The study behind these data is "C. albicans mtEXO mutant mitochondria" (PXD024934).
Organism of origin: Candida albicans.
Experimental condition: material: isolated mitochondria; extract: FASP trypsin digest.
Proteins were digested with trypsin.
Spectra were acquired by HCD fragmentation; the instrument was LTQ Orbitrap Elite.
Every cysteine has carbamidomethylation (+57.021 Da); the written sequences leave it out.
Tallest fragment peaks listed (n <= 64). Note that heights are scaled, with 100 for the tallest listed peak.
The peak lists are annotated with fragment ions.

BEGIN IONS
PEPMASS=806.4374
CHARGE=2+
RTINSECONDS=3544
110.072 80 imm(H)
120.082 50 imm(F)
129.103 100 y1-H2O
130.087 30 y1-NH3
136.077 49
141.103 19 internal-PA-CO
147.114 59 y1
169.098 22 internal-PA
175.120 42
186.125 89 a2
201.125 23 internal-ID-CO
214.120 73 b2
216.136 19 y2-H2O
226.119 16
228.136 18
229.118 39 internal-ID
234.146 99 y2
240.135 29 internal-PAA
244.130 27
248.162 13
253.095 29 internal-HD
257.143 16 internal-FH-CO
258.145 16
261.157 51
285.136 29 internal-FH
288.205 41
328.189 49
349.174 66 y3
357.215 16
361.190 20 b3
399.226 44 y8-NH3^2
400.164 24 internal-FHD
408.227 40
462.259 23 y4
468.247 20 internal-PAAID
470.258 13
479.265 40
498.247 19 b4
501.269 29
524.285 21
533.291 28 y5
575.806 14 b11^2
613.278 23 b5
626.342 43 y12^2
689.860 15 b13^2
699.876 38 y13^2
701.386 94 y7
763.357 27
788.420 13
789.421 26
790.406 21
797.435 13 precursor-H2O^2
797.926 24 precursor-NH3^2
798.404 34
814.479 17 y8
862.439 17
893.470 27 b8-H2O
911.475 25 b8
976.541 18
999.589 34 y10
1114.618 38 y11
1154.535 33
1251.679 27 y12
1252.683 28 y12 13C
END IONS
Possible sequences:
- NVFHDGKLPAAIDSK: 90%
Calculated mass: 1610.8417 Da; Mass error: +11.5 ppm; Intensity explained: 69%; Protein: Citrate synthase (CIT1, A0A1D8PSH3); Position in protein: 218-232; Taxon: Candida albicans; Precursor neutral mass: 1610.860 Da